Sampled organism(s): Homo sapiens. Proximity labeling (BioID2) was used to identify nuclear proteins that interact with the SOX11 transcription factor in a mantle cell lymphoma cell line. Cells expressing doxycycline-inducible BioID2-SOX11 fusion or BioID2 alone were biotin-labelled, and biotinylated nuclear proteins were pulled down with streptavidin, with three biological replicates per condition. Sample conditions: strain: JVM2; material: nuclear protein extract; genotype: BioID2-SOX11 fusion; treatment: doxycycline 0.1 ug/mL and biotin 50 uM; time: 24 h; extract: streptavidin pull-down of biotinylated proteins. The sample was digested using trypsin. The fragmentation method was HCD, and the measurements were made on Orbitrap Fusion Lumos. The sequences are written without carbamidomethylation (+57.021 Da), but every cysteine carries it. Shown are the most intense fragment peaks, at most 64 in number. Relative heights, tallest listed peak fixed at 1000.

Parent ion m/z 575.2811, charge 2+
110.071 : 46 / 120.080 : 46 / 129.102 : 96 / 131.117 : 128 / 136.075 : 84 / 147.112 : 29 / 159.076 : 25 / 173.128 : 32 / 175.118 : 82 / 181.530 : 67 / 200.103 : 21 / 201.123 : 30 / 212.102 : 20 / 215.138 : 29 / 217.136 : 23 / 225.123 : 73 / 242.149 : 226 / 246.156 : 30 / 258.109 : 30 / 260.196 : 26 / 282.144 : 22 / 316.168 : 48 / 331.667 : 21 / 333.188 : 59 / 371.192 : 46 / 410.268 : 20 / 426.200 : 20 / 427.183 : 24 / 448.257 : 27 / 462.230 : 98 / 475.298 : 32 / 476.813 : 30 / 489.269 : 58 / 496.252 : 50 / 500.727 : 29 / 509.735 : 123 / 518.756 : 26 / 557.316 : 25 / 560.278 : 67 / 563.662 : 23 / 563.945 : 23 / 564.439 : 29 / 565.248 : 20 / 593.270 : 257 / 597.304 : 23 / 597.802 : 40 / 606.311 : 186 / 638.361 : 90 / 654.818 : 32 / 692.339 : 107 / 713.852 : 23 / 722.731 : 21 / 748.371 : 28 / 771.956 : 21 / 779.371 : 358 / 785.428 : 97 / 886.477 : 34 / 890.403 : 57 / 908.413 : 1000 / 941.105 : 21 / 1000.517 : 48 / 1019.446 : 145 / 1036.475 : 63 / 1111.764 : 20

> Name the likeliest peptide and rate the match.
1) LQESVMEASR [firm, 99%]

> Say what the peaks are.
y8: 908.413
y7: 779.371
y5: 593.270
b2: 242.149
y9-NH3: 1019.446
y9-H2O 2+: 509.735
y6: 692.339
y4: 462.230
y1: 175.118
b2-NH3: 225.123
y9: 1036.475
y3: 333.188
y8-H2O: 890.403
b3: 371.192
int QE: 258.109
int AS: 159.076

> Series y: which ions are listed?
y1, y3, y4, y5, y6, y7, y8 and y9.

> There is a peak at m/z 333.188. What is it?
m/z 333.188 is labelled y3, which refers to the last 3 residues (ASR), charge 1+.

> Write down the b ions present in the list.
b2 and b3.